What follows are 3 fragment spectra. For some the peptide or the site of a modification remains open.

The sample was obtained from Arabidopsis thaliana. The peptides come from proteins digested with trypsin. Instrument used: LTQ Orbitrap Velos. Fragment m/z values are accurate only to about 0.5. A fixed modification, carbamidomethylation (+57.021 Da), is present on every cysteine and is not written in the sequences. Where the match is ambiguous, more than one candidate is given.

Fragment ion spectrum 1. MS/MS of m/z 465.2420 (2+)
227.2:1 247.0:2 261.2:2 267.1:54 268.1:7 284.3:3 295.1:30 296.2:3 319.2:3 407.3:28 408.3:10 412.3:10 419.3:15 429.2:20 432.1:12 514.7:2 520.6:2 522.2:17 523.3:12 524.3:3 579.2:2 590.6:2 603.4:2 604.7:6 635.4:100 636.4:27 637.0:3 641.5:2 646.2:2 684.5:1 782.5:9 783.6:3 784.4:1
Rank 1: FFIDPYK (fairly confident)
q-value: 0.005
Assigned peaks: a2 at 267.1, b2 at 295.1, y3 at 407.3, b3 at 408.3, y4 at 522.2, b4 at 523.3, b4 isotope at 524.3, b5-NH3 at 603.4, y5 at 635.4, y5 isotope at 636.4, y6 at 782.5, y6 isotope at 783.6

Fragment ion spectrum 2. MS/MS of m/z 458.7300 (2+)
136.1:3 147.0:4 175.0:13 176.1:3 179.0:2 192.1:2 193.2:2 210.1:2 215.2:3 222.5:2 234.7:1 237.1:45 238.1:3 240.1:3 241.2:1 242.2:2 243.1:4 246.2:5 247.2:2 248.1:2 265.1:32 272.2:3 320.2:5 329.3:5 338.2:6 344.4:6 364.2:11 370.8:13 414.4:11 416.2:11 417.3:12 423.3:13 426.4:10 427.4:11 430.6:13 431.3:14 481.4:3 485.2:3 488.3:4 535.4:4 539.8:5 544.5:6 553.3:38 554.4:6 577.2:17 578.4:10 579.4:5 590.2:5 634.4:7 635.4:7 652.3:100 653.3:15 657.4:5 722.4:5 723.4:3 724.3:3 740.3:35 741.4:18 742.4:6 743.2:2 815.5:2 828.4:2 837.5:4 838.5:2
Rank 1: TYVNTYR (leaning)
Assigned peaks: Y immonium at 136.1, y1 at 175.0, a2 at 237.1, b2 at 265.1, y2-H2O at 320.2, y2 at 338.2, b3 at 364.2, y4 at 553.3, y4 isotope at 554.4, y5-H2O at 634.4, y5 at 652.3, y5 isotope at 653.3, b6 at 742.4, b6 isotope at 743.2

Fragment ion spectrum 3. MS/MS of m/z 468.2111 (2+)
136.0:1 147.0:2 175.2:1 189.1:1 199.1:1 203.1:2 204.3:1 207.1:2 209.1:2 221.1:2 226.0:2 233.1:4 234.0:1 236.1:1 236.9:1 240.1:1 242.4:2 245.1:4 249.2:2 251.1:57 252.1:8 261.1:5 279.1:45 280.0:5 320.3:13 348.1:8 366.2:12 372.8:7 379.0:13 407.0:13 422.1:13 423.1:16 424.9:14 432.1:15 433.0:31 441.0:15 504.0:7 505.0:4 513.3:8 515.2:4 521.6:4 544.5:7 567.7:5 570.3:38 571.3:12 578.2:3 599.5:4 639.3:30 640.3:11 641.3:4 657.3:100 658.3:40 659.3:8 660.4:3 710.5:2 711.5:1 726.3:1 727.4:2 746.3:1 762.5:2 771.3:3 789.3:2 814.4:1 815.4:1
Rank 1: no reliable match